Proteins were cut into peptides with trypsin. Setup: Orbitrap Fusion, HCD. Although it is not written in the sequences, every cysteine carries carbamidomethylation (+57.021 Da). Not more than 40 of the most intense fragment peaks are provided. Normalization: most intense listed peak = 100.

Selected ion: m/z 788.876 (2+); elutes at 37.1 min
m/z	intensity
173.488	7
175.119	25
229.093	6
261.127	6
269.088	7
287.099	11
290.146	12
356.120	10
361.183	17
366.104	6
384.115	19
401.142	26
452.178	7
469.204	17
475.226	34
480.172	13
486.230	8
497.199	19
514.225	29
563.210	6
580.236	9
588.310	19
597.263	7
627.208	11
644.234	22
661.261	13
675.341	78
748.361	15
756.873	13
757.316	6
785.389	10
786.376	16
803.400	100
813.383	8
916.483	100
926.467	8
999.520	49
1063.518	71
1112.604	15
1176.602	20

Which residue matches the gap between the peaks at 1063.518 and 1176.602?
It works out to 113.084, which fits leucine or isoleucine (L/I) (residue mass 113.084).

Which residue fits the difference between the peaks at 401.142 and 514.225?
The interval measures 113.083 and matches leucine or isoleucine (L/I), residue mass 113.084.

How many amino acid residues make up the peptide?
14 residues.

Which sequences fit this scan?
1) DGNNLM(ox)IQSLNADR 99%

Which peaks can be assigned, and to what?
803.400 y7, 916.483 y8, 675.341 y6, 1063.518 y9, 999.520 y9-CH4SO, 475.226 y4, 514.225 b5, 401.142 b4, 175.119 y1, 644.234 b6-NH3, 1176.602 y10, 588.310 y5, 384.115 b4-NH3, 497.199 b5-NH3, 361.183 y3, 786.376 y7-NH3, 1112.604 y10-CH4SO, 756.873 p-CH4SO²⁺, 661.261 b6, 290.146 y2, 287.099 b3, 785.389 y7-H2O, 486.230 a5, 269.088 b3-H2O, 597.263 b6-CH4SO, 261.127 internal LM(ox), 757.316 b7-NH3, 229.093 internal NN

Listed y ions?
y1, y2, y3, y4, y5, y6, y7, y8, y9 and y10.

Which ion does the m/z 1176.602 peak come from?
The peak at m/z 1176.602 is the ion y10, which here means the last 10 residues (LMIQSLNADR), charge 1+.

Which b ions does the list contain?
b3, b4, b5 and b6.